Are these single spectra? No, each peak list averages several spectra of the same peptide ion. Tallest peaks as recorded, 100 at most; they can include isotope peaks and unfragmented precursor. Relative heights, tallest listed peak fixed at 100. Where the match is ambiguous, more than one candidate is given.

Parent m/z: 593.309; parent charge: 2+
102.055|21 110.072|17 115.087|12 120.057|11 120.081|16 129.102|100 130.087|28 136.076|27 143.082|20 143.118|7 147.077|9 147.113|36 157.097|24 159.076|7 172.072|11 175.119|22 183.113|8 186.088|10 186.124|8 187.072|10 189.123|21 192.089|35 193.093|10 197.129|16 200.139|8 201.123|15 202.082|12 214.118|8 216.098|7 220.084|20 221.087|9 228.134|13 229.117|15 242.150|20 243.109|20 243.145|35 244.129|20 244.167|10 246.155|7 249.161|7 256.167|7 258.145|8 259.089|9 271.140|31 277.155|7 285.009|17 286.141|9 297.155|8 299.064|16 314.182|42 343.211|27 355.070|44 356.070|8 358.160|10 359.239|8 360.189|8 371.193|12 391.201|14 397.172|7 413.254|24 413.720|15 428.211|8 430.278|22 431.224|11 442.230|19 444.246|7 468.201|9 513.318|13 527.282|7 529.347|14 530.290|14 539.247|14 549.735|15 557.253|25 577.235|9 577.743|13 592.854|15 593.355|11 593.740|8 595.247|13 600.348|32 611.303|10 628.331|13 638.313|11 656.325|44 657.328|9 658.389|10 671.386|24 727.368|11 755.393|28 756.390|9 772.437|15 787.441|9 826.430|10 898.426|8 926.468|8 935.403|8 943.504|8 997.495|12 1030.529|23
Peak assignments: [(189.123, "y2"), (360.189, "y5"), (431.224, "y6"), (530.290, "y7"), (143.082, "b2"), (242.150, "b3"), (371.193, "b4"), (557.253, "b6"), (656.325, "b7"), (755.393, "b8"), (826.430, "b9"), (997.495, "b12"), (228.134, "y3-H2O"), (539.247, "b6-H2O"), (638.313, "b7-H2O"), (115.087, "a2"), (628.331, "a7"), (102.055, "immonium E"), (657.328, "b7 isotope"), (756.390, "b8 isotope")]
First choice: AAVEEGVVAGGGVA, probability 99%
Mods: none
Monoisotopic mass: 1184.6037 Da
Matched intensity: 21%
Bonds covered: 8 of 13
Taxon: Escherichia coli
Residues whose order the peaks leave open: E5-G6, V13-A14

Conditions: The sample originates from Escherichia coli. Peptides were fragmented with HCD.